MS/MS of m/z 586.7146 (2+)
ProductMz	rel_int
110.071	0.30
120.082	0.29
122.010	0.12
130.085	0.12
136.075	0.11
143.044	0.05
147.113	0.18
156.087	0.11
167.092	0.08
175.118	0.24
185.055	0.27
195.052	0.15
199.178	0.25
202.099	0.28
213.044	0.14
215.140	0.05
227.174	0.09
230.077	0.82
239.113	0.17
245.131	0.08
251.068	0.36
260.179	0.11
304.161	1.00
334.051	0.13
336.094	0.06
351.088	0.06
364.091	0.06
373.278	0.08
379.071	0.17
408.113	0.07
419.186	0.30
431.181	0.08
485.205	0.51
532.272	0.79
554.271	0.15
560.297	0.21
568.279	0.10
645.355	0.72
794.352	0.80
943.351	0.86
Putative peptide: DNC(mmts)C(mmts)ILDER
Assignment confidence: 0.99
Modified residues: methylthio (MMTS) blocking on C3 and methylthio (MMTS) blocking on C4 | Precursor mass error: +1.4 ppm | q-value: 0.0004 | Source protein: Fibrinogen gamma chain (FGG, P02679) | Residues: 32-40 | Organism: Homo sapiens | Order taken from the database: D1-N2
Fragment annotation: y1 at 175.118 | int IL at 227.174 | b2 at 230.077 | y2 at 304.161 | b3 at 379.071 | y3 at 419.186 | y4 at 532.272 | y5 at 645.355 | y6 at 794.352 | y7 at 943.351

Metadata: The sample is from Homo sapiens. Proteolysis was carried out with trypsin. Which instrument? Orbitrap Exploris 480.